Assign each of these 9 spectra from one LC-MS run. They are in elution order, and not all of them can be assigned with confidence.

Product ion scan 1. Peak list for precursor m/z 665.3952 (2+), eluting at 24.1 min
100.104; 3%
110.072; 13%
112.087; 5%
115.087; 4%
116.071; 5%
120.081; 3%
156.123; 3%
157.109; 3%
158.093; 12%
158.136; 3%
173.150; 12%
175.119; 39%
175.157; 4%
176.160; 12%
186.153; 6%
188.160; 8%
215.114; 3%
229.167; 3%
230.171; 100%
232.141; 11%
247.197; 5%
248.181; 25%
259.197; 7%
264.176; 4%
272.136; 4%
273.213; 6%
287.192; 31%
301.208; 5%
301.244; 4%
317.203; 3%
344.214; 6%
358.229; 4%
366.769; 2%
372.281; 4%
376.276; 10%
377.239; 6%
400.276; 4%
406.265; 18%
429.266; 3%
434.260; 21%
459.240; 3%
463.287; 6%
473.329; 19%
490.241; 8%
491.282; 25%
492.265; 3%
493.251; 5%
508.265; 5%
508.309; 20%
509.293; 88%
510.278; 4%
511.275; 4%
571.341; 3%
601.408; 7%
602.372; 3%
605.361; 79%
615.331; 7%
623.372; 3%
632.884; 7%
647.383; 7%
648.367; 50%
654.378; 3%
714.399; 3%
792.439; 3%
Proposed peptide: no peptide assigned

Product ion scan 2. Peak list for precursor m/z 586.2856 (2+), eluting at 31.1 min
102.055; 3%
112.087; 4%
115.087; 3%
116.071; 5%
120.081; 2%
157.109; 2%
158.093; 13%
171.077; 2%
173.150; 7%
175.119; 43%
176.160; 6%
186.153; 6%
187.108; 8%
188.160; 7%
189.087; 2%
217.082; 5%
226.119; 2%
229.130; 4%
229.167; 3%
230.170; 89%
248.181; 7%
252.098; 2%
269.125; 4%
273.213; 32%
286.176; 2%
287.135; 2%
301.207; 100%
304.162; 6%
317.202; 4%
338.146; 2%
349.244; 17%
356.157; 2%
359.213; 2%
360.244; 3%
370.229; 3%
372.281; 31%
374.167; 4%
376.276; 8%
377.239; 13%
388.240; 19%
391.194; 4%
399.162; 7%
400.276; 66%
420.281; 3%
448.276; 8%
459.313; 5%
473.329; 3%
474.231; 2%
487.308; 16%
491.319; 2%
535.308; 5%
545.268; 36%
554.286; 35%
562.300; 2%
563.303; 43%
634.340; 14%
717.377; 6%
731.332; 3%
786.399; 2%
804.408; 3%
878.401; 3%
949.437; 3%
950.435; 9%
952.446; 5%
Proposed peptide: (tmt)-FADAM(ox)SER
Certainty: high, 95%
Fragment annotation:
230.170,cleaved tag
175.119,y1+
563.303,b3+
545.268,y5-CH4SO+
554.286,precursor-CH4SO++
349.244,a1+
634.340,b4+
377.239,b1+
158.093,y1-NH3+
448.276,b2+
304.162,y2+
717.377,b5-CH4SO+
535.308,a3+
112.087,imm(R-NH3)
391.194,y3+
374.167,y3-NH3+
420.281,a2+
731.332,y7-CH4SO+
102.055,imm(E)
804.408,b6-CH4SO+
157.109,y1-H2O+
287.135,y2-NH3+
474.231,y4-CH4SO+
120.081,imm(F)

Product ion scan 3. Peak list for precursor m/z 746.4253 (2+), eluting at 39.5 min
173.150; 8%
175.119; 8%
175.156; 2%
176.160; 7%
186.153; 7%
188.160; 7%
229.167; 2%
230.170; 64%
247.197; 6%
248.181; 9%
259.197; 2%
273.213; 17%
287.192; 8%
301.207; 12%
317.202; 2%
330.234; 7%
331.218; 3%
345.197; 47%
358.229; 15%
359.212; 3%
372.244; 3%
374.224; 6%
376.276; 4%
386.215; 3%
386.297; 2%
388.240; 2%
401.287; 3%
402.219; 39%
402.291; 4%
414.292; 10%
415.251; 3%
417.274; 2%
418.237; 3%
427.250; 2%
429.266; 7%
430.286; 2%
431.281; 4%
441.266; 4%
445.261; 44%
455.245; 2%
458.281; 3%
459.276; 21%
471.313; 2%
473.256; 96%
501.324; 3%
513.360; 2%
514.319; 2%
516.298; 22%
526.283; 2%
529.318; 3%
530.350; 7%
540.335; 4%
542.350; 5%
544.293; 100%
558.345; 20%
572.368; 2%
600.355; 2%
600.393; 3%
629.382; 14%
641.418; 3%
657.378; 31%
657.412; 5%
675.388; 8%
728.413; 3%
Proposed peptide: unidentified

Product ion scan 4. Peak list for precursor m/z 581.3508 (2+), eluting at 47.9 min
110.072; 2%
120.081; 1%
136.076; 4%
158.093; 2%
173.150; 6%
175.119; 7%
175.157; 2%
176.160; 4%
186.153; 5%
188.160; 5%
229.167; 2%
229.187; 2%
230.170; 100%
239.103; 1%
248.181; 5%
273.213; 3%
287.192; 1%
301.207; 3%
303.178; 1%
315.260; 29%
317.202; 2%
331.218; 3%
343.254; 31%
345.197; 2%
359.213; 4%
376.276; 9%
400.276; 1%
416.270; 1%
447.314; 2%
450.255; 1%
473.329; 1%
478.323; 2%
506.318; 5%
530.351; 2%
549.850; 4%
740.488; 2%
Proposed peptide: (tmt)-AVLSETRR picked at isotope +1
Certainty: very low, 15%
Lower-ranked matches: (tmt)-DAALGEK(tmt) (very low, 10%); anything else (moderate, 75%)
More than one peptide fits the precursor and some of the fragments.
Fragment annotation, assuming the first:
230.170,cleaved tag
175.119,y1+
331.218,y2+
273.213,a1+
301.207,b1+
158.093,y1-NH3+
400.276,b2+

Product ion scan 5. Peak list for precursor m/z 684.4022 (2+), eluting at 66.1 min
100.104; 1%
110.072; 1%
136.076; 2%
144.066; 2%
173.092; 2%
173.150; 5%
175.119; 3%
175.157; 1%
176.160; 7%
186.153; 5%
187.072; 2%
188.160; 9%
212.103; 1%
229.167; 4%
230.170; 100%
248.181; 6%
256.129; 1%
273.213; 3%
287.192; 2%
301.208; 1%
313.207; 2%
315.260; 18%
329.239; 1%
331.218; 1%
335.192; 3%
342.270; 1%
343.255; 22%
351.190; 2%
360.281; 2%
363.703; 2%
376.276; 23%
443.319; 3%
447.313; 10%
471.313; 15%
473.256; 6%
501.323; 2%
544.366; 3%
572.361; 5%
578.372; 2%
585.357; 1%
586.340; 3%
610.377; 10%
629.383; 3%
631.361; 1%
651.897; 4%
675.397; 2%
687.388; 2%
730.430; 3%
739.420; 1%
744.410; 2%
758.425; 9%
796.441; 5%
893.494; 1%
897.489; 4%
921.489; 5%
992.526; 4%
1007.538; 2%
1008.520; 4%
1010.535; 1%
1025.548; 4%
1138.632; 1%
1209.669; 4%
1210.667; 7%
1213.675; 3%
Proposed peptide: (tmt)-TGLAADYAK(tmt)
Certainty: high, 85%
Lower-ranked matches: anything else (very low, 15%)
Fragment annotation:
230.170,cleaved tag
376.276,y1+
610.377,y3+
447.313,y2+
758.425,b6+
572.361,b4+
921.489,b7+
796.441,y5+
992.526,b8+
544.366,a4+
730.430,a6+
501.323,b3+
136.076,imm(Y)
675.397,precursor-H2O++
893.494,a7+
331.218,b1+

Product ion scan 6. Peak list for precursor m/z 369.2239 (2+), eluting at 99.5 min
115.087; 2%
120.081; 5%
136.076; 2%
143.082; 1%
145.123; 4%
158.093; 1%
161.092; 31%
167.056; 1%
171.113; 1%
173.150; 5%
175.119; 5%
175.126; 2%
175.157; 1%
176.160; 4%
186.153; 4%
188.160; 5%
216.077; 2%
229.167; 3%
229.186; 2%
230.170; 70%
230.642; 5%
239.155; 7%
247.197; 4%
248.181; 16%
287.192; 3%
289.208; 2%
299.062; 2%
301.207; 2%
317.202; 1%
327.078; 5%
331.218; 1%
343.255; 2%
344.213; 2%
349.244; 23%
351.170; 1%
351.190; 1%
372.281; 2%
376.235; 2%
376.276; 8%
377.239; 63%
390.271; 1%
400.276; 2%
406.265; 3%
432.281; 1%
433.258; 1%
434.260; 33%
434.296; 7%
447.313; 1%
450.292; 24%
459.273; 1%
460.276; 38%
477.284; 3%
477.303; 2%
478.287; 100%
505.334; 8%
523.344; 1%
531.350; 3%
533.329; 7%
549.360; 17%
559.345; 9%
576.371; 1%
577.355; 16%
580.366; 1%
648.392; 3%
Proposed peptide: unassigned

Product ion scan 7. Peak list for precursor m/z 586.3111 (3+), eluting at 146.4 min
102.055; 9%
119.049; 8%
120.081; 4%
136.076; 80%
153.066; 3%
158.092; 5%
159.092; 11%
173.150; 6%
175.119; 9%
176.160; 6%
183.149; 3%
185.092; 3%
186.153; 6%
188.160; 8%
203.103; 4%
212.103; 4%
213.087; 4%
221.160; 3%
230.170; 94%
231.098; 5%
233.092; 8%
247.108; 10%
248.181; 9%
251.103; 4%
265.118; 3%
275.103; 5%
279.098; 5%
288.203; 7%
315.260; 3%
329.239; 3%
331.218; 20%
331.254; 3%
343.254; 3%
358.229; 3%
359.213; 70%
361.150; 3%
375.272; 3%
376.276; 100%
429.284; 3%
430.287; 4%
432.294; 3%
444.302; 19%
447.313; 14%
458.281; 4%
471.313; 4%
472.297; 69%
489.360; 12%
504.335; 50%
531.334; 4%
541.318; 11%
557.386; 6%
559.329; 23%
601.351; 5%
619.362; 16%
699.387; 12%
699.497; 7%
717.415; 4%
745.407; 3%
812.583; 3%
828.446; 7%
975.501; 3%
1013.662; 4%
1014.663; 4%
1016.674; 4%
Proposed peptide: none found

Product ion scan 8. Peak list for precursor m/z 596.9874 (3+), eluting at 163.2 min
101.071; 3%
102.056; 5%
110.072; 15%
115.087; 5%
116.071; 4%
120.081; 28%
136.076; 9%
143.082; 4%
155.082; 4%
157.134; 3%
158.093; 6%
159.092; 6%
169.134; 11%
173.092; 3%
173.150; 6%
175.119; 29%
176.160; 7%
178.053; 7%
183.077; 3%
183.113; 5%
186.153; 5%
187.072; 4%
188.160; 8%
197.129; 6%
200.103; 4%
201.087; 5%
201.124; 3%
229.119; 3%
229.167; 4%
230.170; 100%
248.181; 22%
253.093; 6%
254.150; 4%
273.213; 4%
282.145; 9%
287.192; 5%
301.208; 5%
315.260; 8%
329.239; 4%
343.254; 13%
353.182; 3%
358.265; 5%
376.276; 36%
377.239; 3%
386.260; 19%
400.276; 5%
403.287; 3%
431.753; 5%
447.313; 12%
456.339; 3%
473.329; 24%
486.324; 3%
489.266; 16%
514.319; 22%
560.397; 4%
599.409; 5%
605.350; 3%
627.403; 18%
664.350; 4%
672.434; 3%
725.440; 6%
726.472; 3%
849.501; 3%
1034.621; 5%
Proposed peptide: (tmt)-VGQLVEASTADGWAR
Certainty: high, 85%
Lower-ranked matches: anything else (very low, 15%)
Fragment annotation:
230.170,cleaved tag
175.119,y1+
514.319,b3+
386.260,b2+
627.403,b4+
158.093,y1-NH3+
159.092,imm(W)
358.265,a2+
599.409,a4+
102.056,imm(E)
329.239,b1+
486.324,a3+
101.071,imm(Q)
726.472,b5+

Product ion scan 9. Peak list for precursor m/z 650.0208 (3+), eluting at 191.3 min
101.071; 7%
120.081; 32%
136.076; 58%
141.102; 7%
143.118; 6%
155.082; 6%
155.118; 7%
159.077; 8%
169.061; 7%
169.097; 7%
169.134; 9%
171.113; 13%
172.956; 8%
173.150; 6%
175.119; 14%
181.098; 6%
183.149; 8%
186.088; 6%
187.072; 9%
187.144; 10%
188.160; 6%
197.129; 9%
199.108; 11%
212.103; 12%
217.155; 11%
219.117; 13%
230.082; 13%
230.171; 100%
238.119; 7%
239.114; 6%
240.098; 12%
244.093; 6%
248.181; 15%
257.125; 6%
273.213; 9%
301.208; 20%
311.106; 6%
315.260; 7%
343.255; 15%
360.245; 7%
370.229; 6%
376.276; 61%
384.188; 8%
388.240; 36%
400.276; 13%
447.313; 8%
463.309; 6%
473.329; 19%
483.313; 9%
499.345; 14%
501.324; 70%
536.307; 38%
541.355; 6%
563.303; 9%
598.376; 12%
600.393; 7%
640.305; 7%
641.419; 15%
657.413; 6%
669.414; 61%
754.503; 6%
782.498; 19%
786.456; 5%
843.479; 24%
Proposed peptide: unassigned
Part of the spectrum fits: (tmt)-LGVTGEGLGATILC(cam)K(tmt) (3+, m/z 649.72): y1+ 376.276, b2+ 400.276, b3+ 499.345, y2+ 536.307, b4+ 600.393, b5+ 657.413, b6+ 786.456, b7+ 843.479

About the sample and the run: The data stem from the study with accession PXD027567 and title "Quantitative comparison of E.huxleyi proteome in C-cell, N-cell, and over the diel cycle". This sample is of Emiliania huxleyi origin. Proteins were proteolysed with trypsin. Run on Q Exactive HF, fragmented with HCD.